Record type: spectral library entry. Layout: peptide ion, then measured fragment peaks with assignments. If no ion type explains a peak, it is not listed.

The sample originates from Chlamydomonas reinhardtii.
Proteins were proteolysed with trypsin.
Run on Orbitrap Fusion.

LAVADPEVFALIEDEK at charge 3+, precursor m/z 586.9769
120.081	100	imm(F)
157.133	31	a2
185.128	44	b2
227.102	24	PE internal
276.155	24	y2
326.170	34	PEV internal
391.182	42	y3
470.262	31	b5
502.217	20	y4-H2O
520.224	33	y4
633.309	100	y5
696.357	47	b7
746.394	79	y6
795.424	59	b8
817.428	66	y7
942.492	24	b9
964.500	21	y8
1013.529	18	b10
Chance of being right: 99%

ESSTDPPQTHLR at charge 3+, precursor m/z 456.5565
175.119	7	y1
189.087	4	a2
199.071	6	b2-H2O
286.103	9	b3-H2O
319.174	5	y5-NH3++
376.214	38	y6++
424.740	100	y7++
482.255	5	y8++
526.309	10	y4
654.367	7	y5
751.420	23	y6
848.474	9	y7
Chance of being right: 99%

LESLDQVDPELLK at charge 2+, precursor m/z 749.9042
129.102	8	y1-H2O
147.113	13	y1
173.128	20	SL-CO internal
201.123	8	SL internal
215.139	78	a2
243.134	57	b2
244.093	10	DQ internal
260.196	16	y2
312.155	30	b3-H2O
316.150	11	SLD internal
330.165	31	b3
340.186	20	PEL internal
373.280	14	y3
453.271	9	PELL internal
455.213	11	DPEL internal
458.186	8	DQVD internal
599.376	100	y5
628.840	15	y11++
714.403	54	y6
813.471	40	y7
941.532	17	y8
1039.527	11	y9-NH3
1056.557	58	y9
1169.641	18	y10
1256.675	42	y11
Chance of being right: 99%

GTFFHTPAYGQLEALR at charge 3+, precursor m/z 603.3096
120.081	18	imm(F)
136.076	72	imm(Y)
169.097	9	PA internal
175.119	33	y1
186.087	23	GQ internal
243.133	9	LE internal
356.211	13	y6-H2O++
359.240	43	y3
488.282	100	y4
502.733	9	b9-H2O++
511.740	13	b9++
533.251	14	TFFH internal
590.272	13	b5
601.367	94	y5
691.320	25	b6
712.397	11	y6-NH3
729.425	25	y6
769.420	26	y7-NH3
786.446	59	y7
841.398	9	b8-H2O
859.410	32	b8
949.510	22	y8
1003.513	9	y9-NH3
1022.473	22	b9
1117.598	13	y10
Chance of being right: 99%